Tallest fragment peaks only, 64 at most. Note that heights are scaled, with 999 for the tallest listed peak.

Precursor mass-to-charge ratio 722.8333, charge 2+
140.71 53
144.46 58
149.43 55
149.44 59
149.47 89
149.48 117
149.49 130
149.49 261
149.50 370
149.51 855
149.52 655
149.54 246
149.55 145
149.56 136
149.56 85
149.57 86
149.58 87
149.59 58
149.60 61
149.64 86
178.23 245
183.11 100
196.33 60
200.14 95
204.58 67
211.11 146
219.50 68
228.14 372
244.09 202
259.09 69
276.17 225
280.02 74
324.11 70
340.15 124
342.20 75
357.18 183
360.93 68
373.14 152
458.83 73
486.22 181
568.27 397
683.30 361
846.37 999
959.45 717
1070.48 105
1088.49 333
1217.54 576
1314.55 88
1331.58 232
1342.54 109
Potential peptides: {"INEELYDYETR": 0.99}
Molecular formula: C63H93N15O24
Theoretical neutral mass: 1443.6518 Da
Backbone bonds with an ion: 8 of 10
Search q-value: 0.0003
Source protein: E1-E2 ATPase, putative (PBANKA_1361600, A0A509AQP0)
Measured neutral mass: 1443.652 Da
Order taken from the database: Y8-E9, T10-R11
Labelled peaks:
* 200.14 = a2
* 211.11 = b2-17
* 228.14 = b2
* 244.09 = int(NE)
* 259.09 = int(EE)
* 276.17 = y2
* 340.15 = b3-17
* 357.18 = b3
* 373.14 = int(NEE)
* 486.22 = b4
* 568.27 = y4
* 683.30 = y5
* 846.37 = y6
* 959.45 = y7
* 1070.48 = y8-18
* 1088.49 = y8
* 1217.54 = y9
* 1314.55 = y10-17
* 1331.58 = y10

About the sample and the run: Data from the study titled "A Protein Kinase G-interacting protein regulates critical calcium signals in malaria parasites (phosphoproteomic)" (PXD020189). Sample: Plasmodium berghei ANKA. Sample conditions: strain: ANKA. enzyme=trypsin. Data acquired on Orbitrap Fusion Lumos.